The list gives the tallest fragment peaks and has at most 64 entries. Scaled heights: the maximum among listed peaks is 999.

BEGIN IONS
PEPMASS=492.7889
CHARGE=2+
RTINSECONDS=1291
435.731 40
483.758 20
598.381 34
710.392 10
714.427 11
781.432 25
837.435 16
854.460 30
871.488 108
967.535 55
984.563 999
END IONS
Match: NRVVRNNL
How sure: 0.60
Also possible: something unlisted, 0.40
Neutral mass: 983.563 Da
Explained peaks: y6 714.427

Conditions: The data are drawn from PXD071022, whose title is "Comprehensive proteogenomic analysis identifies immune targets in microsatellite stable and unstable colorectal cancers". The analysed material came from Homo sapiens. Recorded for this sample: material: primary tumor tissue (colon); clinical group: colorectal adenocarcinoma; extract: HLA class I peptides (W6/32 immunoprecipitation). These peptides were analyzed without prior protease digestion. Instrument = Orbitrap Ascend.